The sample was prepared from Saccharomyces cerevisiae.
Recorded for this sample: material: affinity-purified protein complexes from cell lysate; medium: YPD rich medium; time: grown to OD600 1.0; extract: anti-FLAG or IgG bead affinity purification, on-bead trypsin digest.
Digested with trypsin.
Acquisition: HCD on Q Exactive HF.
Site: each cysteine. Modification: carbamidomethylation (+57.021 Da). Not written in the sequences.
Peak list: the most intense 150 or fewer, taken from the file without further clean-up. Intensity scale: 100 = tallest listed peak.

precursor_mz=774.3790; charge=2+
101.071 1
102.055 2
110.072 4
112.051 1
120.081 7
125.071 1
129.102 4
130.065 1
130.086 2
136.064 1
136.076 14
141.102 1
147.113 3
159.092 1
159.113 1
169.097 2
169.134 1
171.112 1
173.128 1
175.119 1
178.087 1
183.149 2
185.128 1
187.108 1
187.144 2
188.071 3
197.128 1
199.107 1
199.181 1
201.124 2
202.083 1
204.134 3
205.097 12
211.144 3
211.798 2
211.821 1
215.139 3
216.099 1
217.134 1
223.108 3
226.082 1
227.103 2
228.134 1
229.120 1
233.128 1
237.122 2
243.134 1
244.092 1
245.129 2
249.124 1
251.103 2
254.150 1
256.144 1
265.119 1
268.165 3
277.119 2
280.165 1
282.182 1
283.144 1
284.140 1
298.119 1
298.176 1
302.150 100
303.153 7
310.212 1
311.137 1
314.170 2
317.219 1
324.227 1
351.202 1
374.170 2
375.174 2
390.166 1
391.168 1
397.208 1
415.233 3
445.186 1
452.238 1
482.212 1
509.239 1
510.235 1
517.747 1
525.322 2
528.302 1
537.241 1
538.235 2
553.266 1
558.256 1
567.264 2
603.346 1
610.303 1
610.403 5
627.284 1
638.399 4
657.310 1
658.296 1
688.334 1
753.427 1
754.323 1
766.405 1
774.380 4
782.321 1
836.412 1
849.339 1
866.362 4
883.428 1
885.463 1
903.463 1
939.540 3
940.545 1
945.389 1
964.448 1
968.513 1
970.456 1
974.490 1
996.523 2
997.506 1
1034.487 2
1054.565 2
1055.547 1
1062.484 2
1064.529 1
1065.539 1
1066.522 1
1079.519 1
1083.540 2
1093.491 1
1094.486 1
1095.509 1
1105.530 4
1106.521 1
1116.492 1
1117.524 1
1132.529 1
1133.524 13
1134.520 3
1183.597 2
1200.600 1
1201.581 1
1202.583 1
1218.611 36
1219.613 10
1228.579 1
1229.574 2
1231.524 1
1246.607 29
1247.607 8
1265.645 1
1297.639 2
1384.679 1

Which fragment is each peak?
y1 at 205.10, y2 at 302.15, y3 at 415.23, y8 at 939.54, y9 at 1054.57, y12 at 1384.68, b2 at 251.10, b7 at 866.36, b8(2+) at 482.21, b9 at 1062.48, b10 at 1133.52, b10(2+) at 567.26, b11 at 1246.61, y2-H2O at 284.14, b7-NH3 at 849.34, b10-NH3 at 1116.49, b10-H2O(2+) at 558.26, b11-NH3 at 1229.57, a2 at 223.11, a9 at 1034.49, a10 at 1105.53, a11 at 1218.61, precursor(2+) at 774.38, PV-CO internal at 169.13, VA internal at 171.11, LP-CO internal at 183.15, AL internal at 185.13, PV internal at 197.13, SN internal at 202.08, LP internal at 211.14, NE-CO internal at 216.10, NE-H2O internal at 226.08, NE internal at 244.09, PVA internal at 268.17, ALP internal at 282.18, E immonium at 102.06, Y immonium at 136.08, W immonium at 159.09, y2 M+1 at 303.15, y8 M+1 at 940.55, b10 M+1 at 1134.52, a11 M+1 at 1219.61, b11 M+1 at 1247.61

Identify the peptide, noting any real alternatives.
* YSNEDTRPVALPW, 99%